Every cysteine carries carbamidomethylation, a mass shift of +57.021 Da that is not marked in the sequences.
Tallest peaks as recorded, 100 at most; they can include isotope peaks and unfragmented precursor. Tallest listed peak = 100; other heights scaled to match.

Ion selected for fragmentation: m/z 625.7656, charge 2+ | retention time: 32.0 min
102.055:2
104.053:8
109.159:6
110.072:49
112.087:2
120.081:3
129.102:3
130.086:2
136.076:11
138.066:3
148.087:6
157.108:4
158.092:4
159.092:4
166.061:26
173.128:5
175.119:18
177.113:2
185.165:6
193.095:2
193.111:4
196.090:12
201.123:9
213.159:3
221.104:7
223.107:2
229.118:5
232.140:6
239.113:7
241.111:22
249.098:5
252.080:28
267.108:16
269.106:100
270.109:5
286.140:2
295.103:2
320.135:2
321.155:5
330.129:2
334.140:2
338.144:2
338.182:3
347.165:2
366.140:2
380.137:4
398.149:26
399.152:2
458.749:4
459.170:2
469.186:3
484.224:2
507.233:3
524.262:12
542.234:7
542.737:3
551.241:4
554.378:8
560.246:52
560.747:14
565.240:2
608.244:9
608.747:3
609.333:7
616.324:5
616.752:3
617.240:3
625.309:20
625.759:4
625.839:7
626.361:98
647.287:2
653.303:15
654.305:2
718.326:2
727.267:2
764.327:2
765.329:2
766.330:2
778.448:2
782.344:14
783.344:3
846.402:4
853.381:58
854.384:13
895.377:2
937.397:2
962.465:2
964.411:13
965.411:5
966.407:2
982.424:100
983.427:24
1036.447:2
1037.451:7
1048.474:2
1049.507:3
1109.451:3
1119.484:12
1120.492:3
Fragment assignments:
- y1 +R, 175.119
- y2 +Y, 338.182
- y3 +W, 524.262
- y4 +E, 653.303
- y5 +E, 782.344
- y6 +A, 853.381
- y7 +E, 982.424
- y8 +H, 1119.484
- y8++, 560.246
- b2 +MH, 269.106
- b3 +E, 398.149
- b4 +A, 469.186
- b6 +EE, 727.267
- y1-H2O, 157.108
- y1-NH3, 158.092
- y2-NH3, 321.155
- y3-NH3, 507.233
- y7-H2O, 964.411
- y8-H2O++, 551.241
- b3-H2O, 380.137
- a2, 241.111
- int. HE-CO, 239.113
- int. HE-H2O, 249.098
- int. HE, 267.108
- int. HEA-H2O, 320.135
- int. EAE, 330.129
- int. HEA, 338.144
- int. EAEE, 459.170
- imm(E), 102.055
- imm(M), 104.053
- imm(H), 110.072
- imm(R-NH3), 112.087
- imm(Y), 136.076
- imm(W), 159.092
- b2 isotope, 270.109
- b3 isotope, 399.152
- y8++ isotope, 560.747
- y4 isotope, 654.305
- y5 isotope, 783.344
- y6 isotope, 854.384
- y7-H2O isotope, 965.411
- y7-H2O 2nd isotope, 966.407
- y7 isotope, 983.427
- y8 isotope, 1120.492
ID: MHEAEEWYR (secure, 99%)
Modifications: none
Monoisotopic mass: 1249.5186 Da
Precursor error: -1.6 ppm
Bonds covered: 8 of 8
Observed mass: 1249.517 Da
Specificity: one end was not made by the enzyme
Order taken from the database: none

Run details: Sample: Homo sapiens. Conditions of this sample: material: tumor tissue; clinical group: papillary craniopharyngioma. Proteins were proteolysed with trypsin. Instrument and fragmentation method: Q Exactive Plus, HCD.